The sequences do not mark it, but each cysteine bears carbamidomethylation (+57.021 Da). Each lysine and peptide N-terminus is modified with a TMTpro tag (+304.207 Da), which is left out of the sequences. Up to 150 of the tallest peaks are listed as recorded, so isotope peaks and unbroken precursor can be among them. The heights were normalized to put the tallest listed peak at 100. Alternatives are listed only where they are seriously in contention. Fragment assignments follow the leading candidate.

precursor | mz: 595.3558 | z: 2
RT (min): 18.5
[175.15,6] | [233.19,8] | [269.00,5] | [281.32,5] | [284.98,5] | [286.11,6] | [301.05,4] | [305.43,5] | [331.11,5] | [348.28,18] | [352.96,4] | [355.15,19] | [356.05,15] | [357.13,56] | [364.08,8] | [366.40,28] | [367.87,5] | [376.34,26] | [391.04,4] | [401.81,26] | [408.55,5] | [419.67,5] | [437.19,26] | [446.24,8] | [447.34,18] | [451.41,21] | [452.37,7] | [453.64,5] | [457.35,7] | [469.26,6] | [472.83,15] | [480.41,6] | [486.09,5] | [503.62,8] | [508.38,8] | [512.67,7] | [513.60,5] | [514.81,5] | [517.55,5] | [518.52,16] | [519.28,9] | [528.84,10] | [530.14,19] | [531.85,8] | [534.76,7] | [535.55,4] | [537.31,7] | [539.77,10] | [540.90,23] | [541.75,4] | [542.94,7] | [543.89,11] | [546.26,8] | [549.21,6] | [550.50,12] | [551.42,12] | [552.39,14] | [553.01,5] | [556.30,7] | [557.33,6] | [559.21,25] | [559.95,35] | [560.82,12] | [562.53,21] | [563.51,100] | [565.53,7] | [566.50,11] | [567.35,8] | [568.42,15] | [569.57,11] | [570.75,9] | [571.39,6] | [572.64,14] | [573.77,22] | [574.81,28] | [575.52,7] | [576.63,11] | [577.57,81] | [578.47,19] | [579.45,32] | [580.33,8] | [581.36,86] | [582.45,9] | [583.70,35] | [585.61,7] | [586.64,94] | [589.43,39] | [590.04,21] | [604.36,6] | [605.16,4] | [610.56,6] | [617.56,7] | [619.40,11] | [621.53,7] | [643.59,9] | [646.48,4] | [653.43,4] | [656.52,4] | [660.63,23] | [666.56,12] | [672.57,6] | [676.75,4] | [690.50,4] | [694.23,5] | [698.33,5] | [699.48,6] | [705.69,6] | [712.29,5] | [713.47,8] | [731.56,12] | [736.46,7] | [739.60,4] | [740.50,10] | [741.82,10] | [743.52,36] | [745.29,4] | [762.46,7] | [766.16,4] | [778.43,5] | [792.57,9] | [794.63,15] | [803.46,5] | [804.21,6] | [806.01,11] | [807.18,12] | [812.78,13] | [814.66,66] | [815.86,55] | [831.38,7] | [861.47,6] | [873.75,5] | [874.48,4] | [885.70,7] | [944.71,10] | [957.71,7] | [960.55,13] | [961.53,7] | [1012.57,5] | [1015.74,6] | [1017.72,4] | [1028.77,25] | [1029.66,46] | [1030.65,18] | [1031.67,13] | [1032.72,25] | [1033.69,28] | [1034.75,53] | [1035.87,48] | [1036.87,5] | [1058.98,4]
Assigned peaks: [(175.15, "y1"), (743.52, "y9"), (814.66, "y10"), (376.34, "b1"), (447.34, "b2"), (518.52, "b3"), (589.43, "b4"), (660.63, "b5"), (731.56, "b6"), (944.71, "b9"), (1015.74, "b10"), (571.39, "b4-H2O"), (713.47, "b6-H2O"), (348.28, "a1"), (586.64, "parent-H2O^2+")]
Best candidate: AAAAAAAAAAR
Reliability: almost certain, 99%
Alternative assignments: none in contention
Precursor error: +6.0 ppm
Share of listed intensity explained: 18%
Measured neutral mass: 1188.697 Da
Order not fixed by the main ion series: none

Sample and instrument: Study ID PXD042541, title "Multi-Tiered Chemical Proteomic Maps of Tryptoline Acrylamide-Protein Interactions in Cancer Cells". Species of origin: Homo sapiens. The study maps protein targets of stereochemically defined, alkyne-tagged tryptoline acrylamide electrophiles (stereoprobes) in human cancer cells. It combines protein-directed and cysteine-directed activity-based protein profiling of compound-treated cells. Each run appears to combine several compound treatments in one multiplexed sample. Experimental condition: strain: Ramos; material: cells. The digesting enzyme was trypsin. Dissociation method: CID. Expect fragment mass errors of up to 0.5 m/z.